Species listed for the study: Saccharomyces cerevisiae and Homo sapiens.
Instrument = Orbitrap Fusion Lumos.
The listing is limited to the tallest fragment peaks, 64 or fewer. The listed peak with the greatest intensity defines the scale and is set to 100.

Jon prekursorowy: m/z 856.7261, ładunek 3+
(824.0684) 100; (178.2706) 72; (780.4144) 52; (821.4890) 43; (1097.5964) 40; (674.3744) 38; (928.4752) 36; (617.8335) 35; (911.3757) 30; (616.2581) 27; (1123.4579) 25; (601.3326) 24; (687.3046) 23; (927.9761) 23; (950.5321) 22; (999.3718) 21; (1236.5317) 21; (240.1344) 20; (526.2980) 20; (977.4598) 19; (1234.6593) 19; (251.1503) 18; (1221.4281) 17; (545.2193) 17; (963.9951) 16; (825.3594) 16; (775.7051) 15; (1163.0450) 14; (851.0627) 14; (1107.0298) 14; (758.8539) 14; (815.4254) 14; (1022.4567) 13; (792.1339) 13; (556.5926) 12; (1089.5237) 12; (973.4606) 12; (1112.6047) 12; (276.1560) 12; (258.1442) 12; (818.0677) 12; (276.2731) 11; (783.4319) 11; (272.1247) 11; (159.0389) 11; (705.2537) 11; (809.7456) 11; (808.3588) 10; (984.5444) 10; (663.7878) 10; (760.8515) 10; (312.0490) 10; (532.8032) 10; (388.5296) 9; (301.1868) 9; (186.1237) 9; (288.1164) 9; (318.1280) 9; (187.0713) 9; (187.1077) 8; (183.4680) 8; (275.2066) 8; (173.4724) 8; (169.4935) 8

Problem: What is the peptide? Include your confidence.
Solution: KEGDDAPES(ph)PDIHFEPVVHLEK
How sure: near certain, 99%

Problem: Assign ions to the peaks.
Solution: 276.1560 = y2, 526.2980 = y4, 821.4890 = y7, 950.5321 = y8, 1097.5964 = y9, 1234.6593 = y10, 617.8335 = y10^2, 674.3744 = y11^2, 780.4144 = y13^2, 258.1442 = b2, 545.2193 = b5, 616.2581 = b6, 1221.4281 = b11, 927.9761 = y16-98^2, 1107.0298 = y20-98^2, 240.1344 = b2-18, 911.3757 = b9-98, 1123.4579 = b11-98, 1236.5317 = b12-98, 687.3046 = b13-98^2, 825.3594 = b15-98^2, 824.0684 = prec-98^3, 187.0713 = internal EG, 251.1503 = internal IH, 928.4752 = y16-98^2 isotope

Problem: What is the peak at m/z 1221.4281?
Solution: It is b11 at m/z 1221.4281: the first 11 residues (KEGDDAPESPD), charge 1+.

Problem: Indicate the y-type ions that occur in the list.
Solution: y2, y4, y7, y8, y9, y10, y11 and y13.

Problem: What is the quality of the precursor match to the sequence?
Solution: The calculated m/z equals 856.7266; accordingly, the error equals -0.6 ppm.